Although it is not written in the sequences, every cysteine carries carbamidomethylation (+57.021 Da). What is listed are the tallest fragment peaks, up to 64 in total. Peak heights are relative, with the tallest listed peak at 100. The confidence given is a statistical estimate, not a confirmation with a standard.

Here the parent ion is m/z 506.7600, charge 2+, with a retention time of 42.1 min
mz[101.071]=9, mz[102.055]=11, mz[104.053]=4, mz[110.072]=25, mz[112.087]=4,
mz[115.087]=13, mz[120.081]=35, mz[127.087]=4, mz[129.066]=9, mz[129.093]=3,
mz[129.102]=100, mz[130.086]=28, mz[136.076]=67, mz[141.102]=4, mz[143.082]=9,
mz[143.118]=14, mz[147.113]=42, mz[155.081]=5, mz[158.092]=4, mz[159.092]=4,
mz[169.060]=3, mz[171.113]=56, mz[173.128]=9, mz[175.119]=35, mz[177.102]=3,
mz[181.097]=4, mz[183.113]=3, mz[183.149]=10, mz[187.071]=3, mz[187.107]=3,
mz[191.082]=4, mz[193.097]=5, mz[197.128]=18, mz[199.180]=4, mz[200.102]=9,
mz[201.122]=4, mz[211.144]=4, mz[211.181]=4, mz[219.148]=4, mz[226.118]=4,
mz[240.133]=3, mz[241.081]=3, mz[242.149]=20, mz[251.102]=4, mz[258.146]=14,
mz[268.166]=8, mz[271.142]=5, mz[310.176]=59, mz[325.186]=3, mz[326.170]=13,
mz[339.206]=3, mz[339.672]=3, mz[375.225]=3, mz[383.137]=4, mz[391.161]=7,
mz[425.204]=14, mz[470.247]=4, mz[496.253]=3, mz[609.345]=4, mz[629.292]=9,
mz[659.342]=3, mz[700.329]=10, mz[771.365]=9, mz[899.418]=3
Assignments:
101.07: internal-GA-CO
115.09: internal-AA-CO
120.08: imm. F
129.07: internal-GA
129.10: y1-H2O+
130.09: y1-NH3+
136.08: imm. Y
143.08: internal-AA
143.12: a2+
147.11: y1+
171.11: b2+
200.10: internal-GAA
242.15: b3+
310.18: y2+
391.16: internal-AGFN[Deamidated]
425.20: y3+
629.29: y5+
700.33: y6+
771.37: y7+
899.42: y9+
Match: LGAAAGFN[Deamidated]YK
How sure: 99%
Not ruled out: n/a
Modifications: deamidation on N8; Elemental formula: C47H69N11O14; Monoisotopic mass: 1011.5025 Da; Precursor neutral mass: 1011.505 Da

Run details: The material is from Homo sapiens. Digestion of the proteins employed trypsin. Fragmented using HCD.